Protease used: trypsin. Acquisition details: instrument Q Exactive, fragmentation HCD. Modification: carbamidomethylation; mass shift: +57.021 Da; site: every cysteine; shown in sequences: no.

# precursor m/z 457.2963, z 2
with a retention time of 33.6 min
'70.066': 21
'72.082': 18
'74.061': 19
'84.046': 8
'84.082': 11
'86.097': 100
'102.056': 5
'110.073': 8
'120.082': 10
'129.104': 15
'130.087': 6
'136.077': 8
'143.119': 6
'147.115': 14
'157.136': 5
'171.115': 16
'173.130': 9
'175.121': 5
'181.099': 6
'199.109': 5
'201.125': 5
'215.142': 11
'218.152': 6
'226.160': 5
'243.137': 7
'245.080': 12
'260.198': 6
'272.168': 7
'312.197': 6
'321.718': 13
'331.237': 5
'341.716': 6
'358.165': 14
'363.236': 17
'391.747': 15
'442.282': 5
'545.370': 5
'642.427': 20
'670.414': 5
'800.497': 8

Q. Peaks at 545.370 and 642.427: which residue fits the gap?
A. The separation is 97.057, consistent with proline (P) at residue mass 97.053.

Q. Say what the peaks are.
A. y1 +K 147.115; y2 +A 218.152; y3 +L 331.237; y5 +TL 545.370; y6 +P 642.427; y6(2+) 321.718; y8 +GT 800.497; b2 +LG 171.115; y1-18 129.104; y1-17 130.087; y2-17 201.125; y7-18(2+) 363.236; y8-18(2+) 391.747; a2 143.119; internal TP-18 181.099; internal TP 199.109; internal TL 215.142; internal PTL 312.197; immonium P 70.066; immonium T 74.061; immonium K-17 84.082; immonium L/I 86.097

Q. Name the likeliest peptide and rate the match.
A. LGTPTLLAK [99%]